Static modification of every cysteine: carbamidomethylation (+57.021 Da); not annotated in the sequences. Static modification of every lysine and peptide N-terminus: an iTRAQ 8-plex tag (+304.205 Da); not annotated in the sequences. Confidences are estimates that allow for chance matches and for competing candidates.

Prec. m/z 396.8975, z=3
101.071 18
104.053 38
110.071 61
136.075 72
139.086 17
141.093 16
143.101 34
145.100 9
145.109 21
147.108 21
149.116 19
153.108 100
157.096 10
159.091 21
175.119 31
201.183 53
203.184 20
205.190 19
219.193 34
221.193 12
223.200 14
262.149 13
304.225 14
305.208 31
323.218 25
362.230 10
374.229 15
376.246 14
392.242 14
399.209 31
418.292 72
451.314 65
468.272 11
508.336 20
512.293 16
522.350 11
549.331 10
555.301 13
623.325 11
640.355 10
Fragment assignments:
| m/z | ion |
|---|---|
| 101.07 | imm Q |
| 104.05 | imm M |
| 110.07 | imm H |
| 175.12 | y_1 |
| 262.15 | y_2 |
| 399.21 | y_3 |
| 418.29 | b_1 |
| 512.29 | y_4 |
| 549.33 | b_2 |
| 623.33 | y_5-17 |
| 640.36 | y_5 |
Suggested sequence: IMQIHSR
Posterior probability: 0.99
PTMs: only the fixed ones
Formula: C44[13C]7H89N16[15N]O13S
Monoisotopic mass: 1187.6752 Da
Matched intensity: 30%
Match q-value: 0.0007
Neutral mass: 1187.671 Da

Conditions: Protease for the digest: trypsin. Instrument = Q Exactive.